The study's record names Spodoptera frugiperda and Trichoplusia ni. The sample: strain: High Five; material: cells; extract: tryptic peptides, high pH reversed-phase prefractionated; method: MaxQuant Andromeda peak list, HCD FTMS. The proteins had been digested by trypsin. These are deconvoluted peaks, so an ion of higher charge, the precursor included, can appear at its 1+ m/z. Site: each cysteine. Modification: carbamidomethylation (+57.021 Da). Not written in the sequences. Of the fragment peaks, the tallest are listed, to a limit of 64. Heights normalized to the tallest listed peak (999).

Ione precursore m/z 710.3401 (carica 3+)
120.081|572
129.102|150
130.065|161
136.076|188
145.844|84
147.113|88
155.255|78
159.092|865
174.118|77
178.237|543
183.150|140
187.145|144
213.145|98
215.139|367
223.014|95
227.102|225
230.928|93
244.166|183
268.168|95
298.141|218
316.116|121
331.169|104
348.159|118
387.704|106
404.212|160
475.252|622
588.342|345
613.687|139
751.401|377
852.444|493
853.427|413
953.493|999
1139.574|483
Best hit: LTAEDLDTMWTTYIAQEK (confidence 99%)
PTMs: none
Molecular formula: C94H145N21O33S
Calculated monoisotopic mass: 2128.0034 Da
Precursor mass error: -2.3 ppm
Intensity explained: 61%
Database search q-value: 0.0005
From protein: Aspartic and glutamic acid-rich protein-like isoform X1 (LOC113499511, A0A7E5W6F6)
Residues: 751-768
Protein's organism: Trichoplusia ni
Measured neutral mass: 2127.998 Da
Order not fixed by the main ion series: L1-T2, A3-M9, Q16-E17
Ion assignments:
120.081|572 "?"
129.102|150 "y1-H2O+"
130.065|161 "?"
136.076|188 "imm(Y)"
145.844|84 "?"
147.113|88 "y1+"
155.255|78 "?"
159.092|865 "imm(W)"
174.118|77 "?"
178.237|543 "?"
183.150|140 "?"
187.145|144 "a2+"
213.145|98 "?"
215.139|367 "b2+"
223.014|95 "?"
227.102|225 "?"
230.928|93 "?"
244.166|183 "?"
268.168|95 "b3-H2O+"
298.141|218 "?"
316.116|121 "int. AED"
331.169|104 "?"
348.159|118 "?"
387.704|106 "?"
404.212|160 "y3+"
475.252|622 "y4+"
588.342|345 "y5+"
613.687|139 "?"
751.401|377 "y6+"
852.444|493 "y7+"
853.427|413 "?"
953.493|999 "y8+"
1139.574|483 "y9+"